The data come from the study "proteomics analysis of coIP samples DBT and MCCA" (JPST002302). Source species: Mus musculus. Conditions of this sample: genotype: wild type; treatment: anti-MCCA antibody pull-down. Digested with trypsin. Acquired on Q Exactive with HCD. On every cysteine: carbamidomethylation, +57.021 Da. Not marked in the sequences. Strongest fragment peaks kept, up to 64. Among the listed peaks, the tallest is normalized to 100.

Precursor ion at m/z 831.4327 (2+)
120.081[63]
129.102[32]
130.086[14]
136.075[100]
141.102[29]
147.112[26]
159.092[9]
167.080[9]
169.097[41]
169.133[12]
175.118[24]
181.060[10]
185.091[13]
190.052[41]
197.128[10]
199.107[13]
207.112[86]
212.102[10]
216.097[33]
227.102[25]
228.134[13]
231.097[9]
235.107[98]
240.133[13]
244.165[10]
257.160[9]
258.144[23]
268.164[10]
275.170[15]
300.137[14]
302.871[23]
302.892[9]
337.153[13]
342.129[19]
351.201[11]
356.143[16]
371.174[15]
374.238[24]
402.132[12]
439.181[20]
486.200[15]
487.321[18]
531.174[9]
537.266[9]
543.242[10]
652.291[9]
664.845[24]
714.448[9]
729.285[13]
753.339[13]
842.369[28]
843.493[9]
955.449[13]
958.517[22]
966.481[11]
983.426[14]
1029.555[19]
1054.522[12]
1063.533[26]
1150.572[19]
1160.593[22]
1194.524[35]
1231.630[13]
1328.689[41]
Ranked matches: {"AYVPAMADENIIVQK": "99%"}
Modifications: none
Molecular formula: C74H120N18O23S
Monoisotopic mass: 1660.8494 Da
Error: +0.8 ppm
Share of listed intensity explained: 55%
Backbone bonds with an ion: 12 of 14
Specificity: one end was not made by the enzyme
Residues whose order the peaks leave open: A1-Y2, N10-I11
Identified fragments: 129.102 (y1-H2O); 130.086 (y1-NH3); 136.075 (immonium Y); 141.102 (PA-CO internal); 147.112 (y1); 169.097 (PA internal); 169.133 (VP-CO internal); 197.128 (VP internal); 207.112 (a2); 228.134 (NI internal); 235.107 (b2); 257.160 (y2-H2O); 258.144 (y2-NH3); 268.164 (VPA internal); 275.170 (y2); 300.137 (PAM internal); 371.174 (PAMA internal); 374.238 (y3); 486.200 (PAMAD internal); 487.321 (y4); 664.845 (y12(2+)); 714.448 (y6); 843.493 (y7); 958.517 (y8); 1029.555 (y9); 1160.593 (y10); 1231.630 (y11); 1328.689 (y12)